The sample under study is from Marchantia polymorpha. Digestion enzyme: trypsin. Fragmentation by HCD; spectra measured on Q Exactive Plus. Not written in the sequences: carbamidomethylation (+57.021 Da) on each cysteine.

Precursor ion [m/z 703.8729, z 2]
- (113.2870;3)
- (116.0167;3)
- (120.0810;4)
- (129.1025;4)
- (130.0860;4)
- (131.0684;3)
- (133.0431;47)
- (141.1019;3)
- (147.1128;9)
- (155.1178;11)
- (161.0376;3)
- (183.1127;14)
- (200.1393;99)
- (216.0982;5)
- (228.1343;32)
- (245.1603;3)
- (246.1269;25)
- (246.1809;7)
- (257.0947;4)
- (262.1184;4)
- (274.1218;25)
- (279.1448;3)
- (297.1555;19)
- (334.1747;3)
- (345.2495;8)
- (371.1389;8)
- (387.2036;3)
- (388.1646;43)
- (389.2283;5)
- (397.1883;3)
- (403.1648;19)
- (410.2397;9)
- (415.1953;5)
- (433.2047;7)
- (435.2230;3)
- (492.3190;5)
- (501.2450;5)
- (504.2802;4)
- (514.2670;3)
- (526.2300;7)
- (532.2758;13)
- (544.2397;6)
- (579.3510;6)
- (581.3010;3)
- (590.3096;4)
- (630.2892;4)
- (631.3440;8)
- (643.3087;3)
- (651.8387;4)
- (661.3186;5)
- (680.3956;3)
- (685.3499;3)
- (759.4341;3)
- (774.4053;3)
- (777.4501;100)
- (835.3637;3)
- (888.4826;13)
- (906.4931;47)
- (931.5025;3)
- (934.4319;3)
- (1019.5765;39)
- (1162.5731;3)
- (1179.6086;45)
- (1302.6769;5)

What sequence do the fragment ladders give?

The precursor, m/z 703.8729 with charge state 2+, has neutral mass 1405.731 Da.

y series from the C-terminal end, starting value H2O + H+ (19.018):
y1 147.1128: +128.0950 = K
y2 246.1809: +99.0681 = V
y3 345.2495: +99.0686 = V
y4 492.3190: +147.0695 = F
y5 579.3510: +87.0320 = S
y6 680.3956: +101.0446 = T
y7 777.4501: +97.0545 = P
y8 906.4931: +129.0430 = E
y9 1019.5765: +113.0834 = L/I
y10 1179.6086: +160.0321 = C(+57.02)
From the end of the y ladder to the whole peptide (MH+): 227.13 = possibly A + R, or L/I + N, or Q + V (order not shown)

b ions in order from the N-terminus, measured from a proton (1.007):
b2 228.1343: +227.1270 = possibly A + R, or L/I + N, or Q + V (order not shown)
b3 388.1646: +160.0303 = C(+57.02)
b4 501.2450: +113.0804 = L/I
b5 630.2892: +129.0442 = E

Result: <gap 227.1270>CLEPTSFVVK, incomplete where a mass is shown. Any L could be I.

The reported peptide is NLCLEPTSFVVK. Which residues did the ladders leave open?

- NL: calculated 227.127, observed 227.1270
Calculated mass 1405.728 Da; observed 1405.731 Da.

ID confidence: 0.99
Matched peaks:
- 120.08: Imm-F
- 129.10: y1-H2O
- 130.09: y1-NH3
- 133.04: Imm-C(cam)
- 147.11: y1
- 200.14: a2
- 228.13: b2
- 246.13: int LC-CO
- 246.18: y2
- 274.12: int LC
- 334.17: int SFV
- 345.25: y3
- 371.14: b3-NH3
- 387.20: int LCL
- 388.16: b3
- 389.23: y7²⁺
- 403.16: int CLE
- 433.20: int PTSF
- 435.22: int TSFV
- 492.32: y4
- 501.25: b4
- 532.28: int PTSFV
- 579.35: y5
- 581.30: y10-H2O²⁺
- 590.31: y10²⁺
- 630.29: b5
- 631.34: int PTSFVV
- 680.40: y6
- 759.43: y7-H2O
- 777.45: y7
- 888.48: y8-H2O
- 906.49: y8
- 1019.58: y9
- 1162.57: y10-NH3
- 1179.61: y10